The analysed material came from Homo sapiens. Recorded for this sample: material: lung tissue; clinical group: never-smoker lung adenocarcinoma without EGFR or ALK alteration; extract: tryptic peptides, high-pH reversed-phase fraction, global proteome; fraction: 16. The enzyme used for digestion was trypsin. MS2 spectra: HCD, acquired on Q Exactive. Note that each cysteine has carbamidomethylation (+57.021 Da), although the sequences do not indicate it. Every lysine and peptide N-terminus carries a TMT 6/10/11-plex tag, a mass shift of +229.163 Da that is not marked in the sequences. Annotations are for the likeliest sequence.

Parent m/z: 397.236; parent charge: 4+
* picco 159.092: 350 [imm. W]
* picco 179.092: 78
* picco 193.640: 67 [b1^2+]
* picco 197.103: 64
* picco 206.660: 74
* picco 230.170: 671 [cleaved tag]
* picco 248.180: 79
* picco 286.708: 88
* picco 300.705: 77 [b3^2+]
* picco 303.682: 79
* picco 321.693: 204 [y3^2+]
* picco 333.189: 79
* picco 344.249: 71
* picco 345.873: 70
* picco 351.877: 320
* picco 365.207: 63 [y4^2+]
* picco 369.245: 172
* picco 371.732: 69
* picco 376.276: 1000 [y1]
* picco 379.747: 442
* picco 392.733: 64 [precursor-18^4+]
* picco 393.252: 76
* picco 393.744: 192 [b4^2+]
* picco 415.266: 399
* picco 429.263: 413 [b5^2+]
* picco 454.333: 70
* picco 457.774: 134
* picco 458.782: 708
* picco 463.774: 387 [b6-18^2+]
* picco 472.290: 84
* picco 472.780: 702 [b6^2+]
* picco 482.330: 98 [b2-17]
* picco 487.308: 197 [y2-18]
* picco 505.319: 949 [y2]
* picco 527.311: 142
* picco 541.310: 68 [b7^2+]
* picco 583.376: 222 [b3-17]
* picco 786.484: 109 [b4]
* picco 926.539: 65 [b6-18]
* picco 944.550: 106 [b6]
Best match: RLTWASHEK
ID confidence: 99%
Lower-ranked matches: none in contention
Modified residues: only the fixed ones; Theoretical neutral mass: 1584.9142 Da; Matched intensity: 65%; Bonds covered: 7 of 8; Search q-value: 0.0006; Protein match: Protein S100-A9 (S100A9, P06702); Taxon: Homo sapiens; Cleavage: one end was not made by the enzyme; Order not fixed by the main ion series: L2-T3